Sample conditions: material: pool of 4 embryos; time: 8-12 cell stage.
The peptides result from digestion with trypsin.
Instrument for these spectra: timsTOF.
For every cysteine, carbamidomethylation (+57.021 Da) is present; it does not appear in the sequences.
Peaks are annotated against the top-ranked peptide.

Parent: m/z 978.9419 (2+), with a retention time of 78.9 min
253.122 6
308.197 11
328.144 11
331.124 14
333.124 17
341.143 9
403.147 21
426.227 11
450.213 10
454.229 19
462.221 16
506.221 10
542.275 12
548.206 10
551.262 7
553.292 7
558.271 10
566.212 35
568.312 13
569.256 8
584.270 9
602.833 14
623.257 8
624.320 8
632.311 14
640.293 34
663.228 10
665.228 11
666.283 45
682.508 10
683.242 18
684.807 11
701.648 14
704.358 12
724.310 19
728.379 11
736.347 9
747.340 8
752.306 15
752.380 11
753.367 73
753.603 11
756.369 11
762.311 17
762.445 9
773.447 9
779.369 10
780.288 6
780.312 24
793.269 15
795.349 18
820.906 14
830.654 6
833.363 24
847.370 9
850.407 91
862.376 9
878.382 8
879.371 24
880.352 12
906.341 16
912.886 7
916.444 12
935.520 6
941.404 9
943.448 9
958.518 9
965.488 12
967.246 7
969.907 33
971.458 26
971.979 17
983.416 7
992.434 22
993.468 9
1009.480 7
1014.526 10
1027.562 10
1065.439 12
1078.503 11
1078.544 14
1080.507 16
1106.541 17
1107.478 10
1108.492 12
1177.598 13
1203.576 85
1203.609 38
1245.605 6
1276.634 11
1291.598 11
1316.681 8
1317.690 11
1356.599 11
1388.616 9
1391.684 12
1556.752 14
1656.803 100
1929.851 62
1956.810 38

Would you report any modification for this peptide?
Yes, the peptide bears oxidation on M15.

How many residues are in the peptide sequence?
Residue count: 17.

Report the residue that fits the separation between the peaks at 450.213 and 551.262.
The spacing of 101.049 matches threonine (T), whose residue mass is 101.048.

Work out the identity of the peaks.
450.213 → y3 +M[+15.9949]QR
551.262 → y4 +T
666.283 → y5 +D
779.369 → y6 +I
850.407 → y7 +A
1078.503 → y9 +LD
1177.598 → y10 +V
1276.634 → y11 +V
1391.684 → y12 +D
403.147 → b4
566.212 → b5 +Y
780.312 → b7 +DV
879.371 → b8 +V
1107.478 → b10 +LD
1291.598 → b12 +AI
1014.526 → y9-CH4SO
548.206 → b5-H2O
663.228 → b6-H2O
1388.616 → b13-H2O
752.306 → a7

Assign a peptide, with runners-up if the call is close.
DTEGYDVVLDAIDTM[+15.9949]QR
Confidence in the match: almost certain, 99%
Looks chimeric with: DAIPENLPPLTADFAEDK, 2+, precursor 978.48. Ions: y4 462.221, b6 640.293, y6 724.310, y7 795.349, y9 1009.480, y10 1106.541, y15 1656.803